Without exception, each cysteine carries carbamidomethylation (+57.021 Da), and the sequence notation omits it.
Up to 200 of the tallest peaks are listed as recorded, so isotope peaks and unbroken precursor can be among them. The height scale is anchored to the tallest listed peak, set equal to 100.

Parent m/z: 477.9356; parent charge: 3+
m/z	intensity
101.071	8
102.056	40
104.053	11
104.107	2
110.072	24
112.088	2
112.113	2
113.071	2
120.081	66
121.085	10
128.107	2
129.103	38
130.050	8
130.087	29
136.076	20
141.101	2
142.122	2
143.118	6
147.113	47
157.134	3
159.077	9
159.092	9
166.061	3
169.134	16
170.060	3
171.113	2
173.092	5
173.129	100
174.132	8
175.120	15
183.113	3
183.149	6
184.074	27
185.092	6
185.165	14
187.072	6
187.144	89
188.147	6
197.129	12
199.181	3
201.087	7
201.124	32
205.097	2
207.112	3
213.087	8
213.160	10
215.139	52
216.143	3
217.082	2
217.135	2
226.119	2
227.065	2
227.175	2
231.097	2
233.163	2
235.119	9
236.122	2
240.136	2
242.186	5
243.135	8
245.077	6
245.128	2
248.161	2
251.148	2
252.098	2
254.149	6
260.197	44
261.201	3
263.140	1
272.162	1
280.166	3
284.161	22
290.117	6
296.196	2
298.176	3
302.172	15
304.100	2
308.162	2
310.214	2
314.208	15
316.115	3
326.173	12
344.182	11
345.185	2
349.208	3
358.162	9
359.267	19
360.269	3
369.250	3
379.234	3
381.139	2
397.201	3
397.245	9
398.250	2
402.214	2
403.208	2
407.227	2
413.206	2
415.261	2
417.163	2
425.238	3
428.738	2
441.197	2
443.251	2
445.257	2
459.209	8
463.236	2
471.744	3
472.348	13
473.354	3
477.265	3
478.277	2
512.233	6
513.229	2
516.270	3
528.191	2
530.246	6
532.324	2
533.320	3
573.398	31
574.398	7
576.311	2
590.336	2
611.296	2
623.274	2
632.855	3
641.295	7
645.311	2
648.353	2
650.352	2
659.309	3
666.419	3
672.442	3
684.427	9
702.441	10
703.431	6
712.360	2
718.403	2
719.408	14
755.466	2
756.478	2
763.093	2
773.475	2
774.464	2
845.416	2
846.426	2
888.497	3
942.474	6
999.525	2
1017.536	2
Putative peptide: SLTLEDAETLVLK (very high, 99%)
Modified residues: none
Molecular formula: C63H110N14O23
Theoretical neutral mass: 1430.7868 Da
Error: -1.3 ppm
Explained intensity: 45%
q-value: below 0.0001
From protein: Proteasome subunit alpha type (pca-5, Q7S903)
Residues: 189-201
Observed mass: 1430.785 Da
Marked peaks: imm. E (102.056) | y1-H2O (129.103) | y1-NH3 (130.087) | y1 (147.113) | a2 (173.129) | a2 isotope (174.132) | b2-H2O (183.113) | b2 (201.124) | y2-H2O (242.186) | y2 (260.197) | y2 isotope (261.201) | b3-H2O (284.161) | int(TLV-H2O) (296.196) | b3 (302.172) | int(TLV) (314.208) | int(EDA) (316.115) | int(TLE-H2O) (326.173) | int(TLE) (344.182) | int(TLE) isotope (345.185) | int(LED) (358.162) | y3 (359.267) | y3 isotope (360.269) | b4-H2O (397.245) | b4-H2O isotope (398.250) | int(DAET) (417.163) | int(ETLV) (443.251) | int(TLED) (459.209) | y4 (472.348) | y4 isotope (473.354) | y5 (573.398) | y5 isotope (574.398) | y6-H2O (684.427) | y6 (702.441) | b7-H2O (712.360) | y7-H2O (755.466) | y7 (773.475) | y8 (888.497)

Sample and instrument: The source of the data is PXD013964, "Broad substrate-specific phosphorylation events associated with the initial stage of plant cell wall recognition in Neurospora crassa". The sample was prepared from Neurospora crassa. Recorded for this sample: strain: FGSC 2489; genotype: wild type; medium: Vogel's salts, pre-grown on 2% sucrose; treatment: D-galacturonic acid + L-rhamnose; dose: 1 mM each; time: 2 minute. Cleavage enzyme: trypsin. Mass spectrometer used: Q Exactive.